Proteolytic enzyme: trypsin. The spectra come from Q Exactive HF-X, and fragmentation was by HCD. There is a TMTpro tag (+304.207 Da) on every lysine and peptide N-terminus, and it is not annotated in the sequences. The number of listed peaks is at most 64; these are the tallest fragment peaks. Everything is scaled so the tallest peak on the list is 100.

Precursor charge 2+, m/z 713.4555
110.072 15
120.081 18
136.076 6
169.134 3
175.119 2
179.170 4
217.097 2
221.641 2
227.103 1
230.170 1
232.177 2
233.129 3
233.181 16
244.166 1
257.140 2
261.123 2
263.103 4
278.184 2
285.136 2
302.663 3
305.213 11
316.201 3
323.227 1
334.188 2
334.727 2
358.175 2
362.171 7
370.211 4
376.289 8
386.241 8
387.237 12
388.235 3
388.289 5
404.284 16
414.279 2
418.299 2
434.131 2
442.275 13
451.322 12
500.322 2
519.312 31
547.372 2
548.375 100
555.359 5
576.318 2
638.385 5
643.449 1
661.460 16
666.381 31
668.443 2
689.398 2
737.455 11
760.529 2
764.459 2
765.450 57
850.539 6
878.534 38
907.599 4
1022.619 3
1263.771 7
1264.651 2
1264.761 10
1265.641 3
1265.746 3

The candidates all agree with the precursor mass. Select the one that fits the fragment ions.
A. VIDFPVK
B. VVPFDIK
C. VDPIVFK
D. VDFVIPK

D, sequence VDFVIPK. How many b and y ions does each candidate match? 3 for A, 3 for B, 5 for C and 11 for D.

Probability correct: 0.99
Peak identities: 120.08 immonium F | 263.10 int. DF | 305.21 intact tag | 362.17 int. DFV | 376.29 a1 | 404.28 b1 | 451.32 y1 | 519.31 b2 | 548.38 y2 | 638.39 a3 | 643.45 y3-H2O | 661.46 y3 | 666.38 b3 | 737.46 a4 | 760.53 y4 | 765.45 b4 | 850.54 a5 | 878.53 b5 | 907.60 y5 | 1022.62 y6